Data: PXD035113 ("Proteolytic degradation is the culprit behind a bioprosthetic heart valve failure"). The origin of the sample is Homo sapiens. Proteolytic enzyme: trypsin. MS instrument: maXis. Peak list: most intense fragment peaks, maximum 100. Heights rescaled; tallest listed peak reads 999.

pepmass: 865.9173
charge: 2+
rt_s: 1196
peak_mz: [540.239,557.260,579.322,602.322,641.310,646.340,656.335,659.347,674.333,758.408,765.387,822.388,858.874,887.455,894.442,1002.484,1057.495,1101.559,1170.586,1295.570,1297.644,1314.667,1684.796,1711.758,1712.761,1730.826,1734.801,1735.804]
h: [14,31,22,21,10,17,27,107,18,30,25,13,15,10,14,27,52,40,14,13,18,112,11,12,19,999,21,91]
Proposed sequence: SKEDTIYEADLQYR
ID confidence: 90%
Other possibilities: nothing close
Modifications: none | Formula: C75H115N19O28 | Monoisotopic mass: 1729.8159 Da | Matched intensity: 67% | Precursor neutral mass: 1729.820 Da | Order taken from the database: K2-T5, A9-D10, L11-R14
Peak labels: 579.322 -> y4, 646.340 -> a6, 656.335 -> b6-H2O, 674.333 -> b6, 765.387 -> y6, 822.388 -> y13^2+, 894.442 -> y7, 1057.495 -> y8, 1170.586 -> y9, 1730.826 -> precursor